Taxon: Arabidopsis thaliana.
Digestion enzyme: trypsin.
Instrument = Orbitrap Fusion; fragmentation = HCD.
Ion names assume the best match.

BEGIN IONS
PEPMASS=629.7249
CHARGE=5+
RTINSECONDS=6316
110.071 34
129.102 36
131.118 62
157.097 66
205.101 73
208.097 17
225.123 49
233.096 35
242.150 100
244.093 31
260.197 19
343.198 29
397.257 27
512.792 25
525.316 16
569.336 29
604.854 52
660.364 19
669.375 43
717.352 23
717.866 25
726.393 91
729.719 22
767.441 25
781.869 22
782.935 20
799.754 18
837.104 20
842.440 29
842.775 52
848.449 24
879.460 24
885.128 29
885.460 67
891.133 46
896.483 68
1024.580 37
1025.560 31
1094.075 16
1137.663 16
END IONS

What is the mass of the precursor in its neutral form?
From (m/z − 1.00728) × 5 we get 3143.588 Da.

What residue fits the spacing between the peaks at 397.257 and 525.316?
The interval measures 128.059 and matches glutamine (Q), residue mass 128.059.

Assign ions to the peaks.
y2 +LK 260.197
y3 +H 397.257
y4 +Q 525.316
y6 +EI 767.441
y7 +E 896.483
y8 +K 1024.580
y8^2+ 512.792
y9 +L 1137.663
y9^2+ 569.336
y10^2+ +A 604.854
y11^2+ +E 669.375
y12^2+ +N 726.393
y13^2+ +L 782.935
y18^2+ 1094.075
y18^3+ 729.719
y22^3+ 891.133
b2 +LQ 242.150
b3 +T 343.198
y1-18 129.102
y7-17 879.460
y11-18^2+ 660.364
b2-17 225.123
b12-18^2+ 717.352
b13-18^2+ 781.869
internal-TM-28 205.101
internal-TM 233.096
internal-QD 244.093
Imm-H 110.071

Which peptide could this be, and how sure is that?
LQTMEQQVHLQDELNEALKEEIQHLK
Match confidence: 99%

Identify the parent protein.
Probable transcription factor PosF21 (POSF21, Q04088), residues 268 to 293; number of other genes with the same peptide: 2.

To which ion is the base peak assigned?
The peak at m/z 242.150 comes from b2, that is, the first 2 residues (LQ), charge 1+.

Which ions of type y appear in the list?
y2, y3, y4, y6, y7, y8, y9, y10, y11, y12, y13, y18 and y22.